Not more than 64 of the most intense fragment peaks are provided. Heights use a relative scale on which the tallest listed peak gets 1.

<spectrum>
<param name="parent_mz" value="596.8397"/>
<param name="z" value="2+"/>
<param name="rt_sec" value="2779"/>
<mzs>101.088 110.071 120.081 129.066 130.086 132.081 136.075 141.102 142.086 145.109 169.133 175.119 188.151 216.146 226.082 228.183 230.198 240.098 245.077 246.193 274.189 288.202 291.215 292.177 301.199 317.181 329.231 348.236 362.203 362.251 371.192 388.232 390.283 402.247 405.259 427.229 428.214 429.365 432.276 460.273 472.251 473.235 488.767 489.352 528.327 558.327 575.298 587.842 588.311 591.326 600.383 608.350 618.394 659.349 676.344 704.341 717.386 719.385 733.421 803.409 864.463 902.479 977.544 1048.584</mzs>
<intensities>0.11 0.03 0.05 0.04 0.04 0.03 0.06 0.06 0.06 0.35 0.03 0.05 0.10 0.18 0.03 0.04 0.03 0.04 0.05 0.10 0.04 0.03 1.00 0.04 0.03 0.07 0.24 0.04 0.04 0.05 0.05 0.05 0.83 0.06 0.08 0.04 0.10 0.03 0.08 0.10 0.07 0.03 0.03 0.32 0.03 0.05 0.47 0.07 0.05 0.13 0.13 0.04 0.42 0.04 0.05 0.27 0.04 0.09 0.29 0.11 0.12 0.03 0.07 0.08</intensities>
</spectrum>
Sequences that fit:
1. [+144.1021]-ALMDEVVK[+144.1021]: 90%
Modified residues: an iTRAQ 4-plex tag on the N-terminus and an iTRAQ 4-plex tag on K8 | Elemental formula: C47[13C]6H93N11[15N]2O15S | Precursor mass error: -10.8 ppm | Explained intensity: 71% | Order taken from the database: none
Ions assigned:
145.109	whole tag
188.151	a1
216.146	b1
245.077	internal DE
274.189	y1-NH3
291.215	y1
329.231	b2
390.283	y2
432.276	a3
460.273	b3
489.352	y3
575.298	b4
587.842	precursor-H2O++
600.383	y4-H2O
618.394	y4
676.344	a5
704.341	b5
733.421	y5
803.409	b6
864.463	y6
902.479	b7
977.544	y7

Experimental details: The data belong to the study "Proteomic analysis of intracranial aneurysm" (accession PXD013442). The analysed material came from Homo sapiens. Conditions of this sample: material: brain vessel tissue; groups in itraq mix: control and three intracranial aneurysm subgroups (pooled). Peptides were produced with trypsin as the protease. Fragment spectra were generated by HCD and measured on LTQ Orbitrap.